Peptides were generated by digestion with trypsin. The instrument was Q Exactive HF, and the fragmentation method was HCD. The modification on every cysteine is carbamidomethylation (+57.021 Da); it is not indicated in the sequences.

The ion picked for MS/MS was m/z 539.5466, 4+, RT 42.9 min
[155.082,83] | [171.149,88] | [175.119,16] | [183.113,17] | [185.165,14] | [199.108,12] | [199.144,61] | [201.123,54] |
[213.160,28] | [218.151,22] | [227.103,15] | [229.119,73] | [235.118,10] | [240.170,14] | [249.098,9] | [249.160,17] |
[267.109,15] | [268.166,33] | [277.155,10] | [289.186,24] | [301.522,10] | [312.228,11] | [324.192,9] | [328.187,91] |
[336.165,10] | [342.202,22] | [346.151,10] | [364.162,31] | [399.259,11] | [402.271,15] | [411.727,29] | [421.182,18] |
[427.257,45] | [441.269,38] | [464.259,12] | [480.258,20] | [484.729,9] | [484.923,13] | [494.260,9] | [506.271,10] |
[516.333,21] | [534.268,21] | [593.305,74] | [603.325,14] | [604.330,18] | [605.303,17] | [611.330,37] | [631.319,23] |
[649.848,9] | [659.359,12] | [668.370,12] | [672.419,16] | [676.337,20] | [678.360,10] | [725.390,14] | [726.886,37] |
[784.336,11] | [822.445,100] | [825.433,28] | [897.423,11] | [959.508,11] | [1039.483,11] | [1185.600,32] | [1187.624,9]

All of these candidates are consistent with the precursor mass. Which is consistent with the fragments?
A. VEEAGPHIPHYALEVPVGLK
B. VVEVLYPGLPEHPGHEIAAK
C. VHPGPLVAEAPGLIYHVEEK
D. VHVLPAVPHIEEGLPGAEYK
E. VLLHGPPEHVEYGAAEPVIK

Answer B: VVEVLYPGLPEHPGHEIAAK.

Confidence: 0.99
Identified fragments:
* 218.151 = y2
* 289.186 = y3
* 402.271 = y4
* 668.370 = y6
* 725.390 = y7
* 822.445 = y8
* 411.727 = y8^2
* 959.508 = y9
* 480.258 = y9^2
* 1185.600 = y11
* 593.305 = y11^2
* 649.848 = y12^2
* 678.360 = y13^2
* 726.886 = y14^2
* 484.923 = y14^3
* 199.144 = b2
* 328.187 = b3
* 427.257 = b4
* 201.123 = y2-NH3
* 171.149 = a2
* 399.259 = a4
* 155.082 = int. PG
* 185.165 = int. VL-CO
* 199.108 = int. PE-CO
* 213.160 = int. VL
* 227.103 = int. PE
* 229.119 = int. VE
* 235.118 = int. HP
* 249.098 = int. EH-H2O
* 249.160 = int. LY-CO
* 267.109 = int. EH
* 268.166 = int. PGL
* 277.155 = int. LY
* 324.192 = int. EVL-H2O
* 342.202 = int. EVL
* 346.151 = int. PEH-H2O
* 364.162 = int. PEH
* 421.182 = int. EHPG
* 441.269 = int. VEVL
* 494.260 = int. PGLPE
* 534.268 = int. PGHEI
* 605.303 = int. PGHEIA
* 631.319 = int. PGLPEH